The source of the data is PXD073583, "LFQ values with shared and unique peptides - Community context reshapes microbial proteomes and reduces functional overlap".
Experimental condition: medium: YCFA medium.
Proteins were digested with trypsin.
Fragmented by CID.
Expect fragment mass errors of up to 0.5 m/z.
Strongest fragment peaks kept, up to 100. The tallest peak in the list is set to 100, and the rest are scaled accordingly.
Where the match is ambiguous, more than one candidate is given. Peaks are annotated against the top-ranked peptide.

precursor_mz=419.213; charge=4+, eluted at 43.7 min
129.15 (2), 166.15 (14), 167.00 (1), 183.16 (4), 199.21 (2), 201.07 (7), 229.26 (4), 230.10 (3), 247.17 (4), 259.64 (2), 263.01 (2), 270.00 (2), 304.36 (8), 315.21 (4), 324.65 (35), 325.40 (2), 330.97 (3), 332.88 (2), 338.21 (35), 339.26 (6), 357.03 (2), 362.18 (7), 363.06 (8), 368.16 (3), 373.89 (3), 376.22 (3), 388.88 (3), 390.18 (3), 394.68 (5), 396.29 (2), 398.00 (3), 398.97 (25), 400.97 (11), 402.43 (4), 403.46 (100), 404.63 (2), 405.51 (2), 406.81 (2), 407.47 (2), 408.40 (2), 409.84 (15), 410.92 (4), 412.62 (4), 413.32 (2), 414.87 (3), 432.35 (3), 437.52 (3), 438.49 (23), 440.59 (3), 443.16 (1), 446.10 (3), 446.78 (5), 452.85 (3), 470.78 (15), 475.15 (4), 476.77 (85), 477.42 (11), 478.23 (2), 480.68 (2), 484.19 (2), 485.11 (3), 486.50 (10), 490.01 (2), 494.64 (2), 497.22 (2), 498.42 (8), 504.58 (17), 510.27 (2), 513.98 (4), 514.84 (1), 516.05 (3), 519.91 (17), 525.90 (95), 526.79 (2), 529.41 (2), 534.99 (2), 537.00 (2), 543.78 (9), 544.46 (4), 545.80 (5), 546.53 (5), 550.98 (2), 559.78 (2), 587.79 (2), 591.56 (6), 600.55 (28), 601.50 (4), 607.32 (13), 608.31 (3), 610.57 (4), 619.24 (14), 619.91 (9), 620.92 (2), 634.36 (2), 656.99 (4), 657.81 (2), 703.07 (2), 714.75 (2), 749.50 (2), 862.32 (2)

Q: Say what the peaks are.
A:
338.21	y2 +YR
510.27	y4 +GD
607.32	y5 +P
304.36	y5 2+
486.50	y8 2+ +HVK
324.65	y8 3+
543.78	y9 2+ +D
600.55	y10 2+ +L
400.97	y10 3+
438.49	y11 3+ +I
476.77	y12 3+ +D
525.90	y13 3+ +M(+15.99)
247.17	b2 +VM(+15.99)
362.18	b3 +D
475.15	b4 +I
477.42	y8-H2O 2+
608.31	y5 isotope

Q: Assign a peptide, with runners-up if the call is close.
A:
#1 VM(+15.99)DILDHVKPGDYR: 0.99

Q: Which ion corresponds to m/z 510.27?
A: The identity of the m/z 510.27 peak is y4: the last 4 residues (GDYR), charge 1+.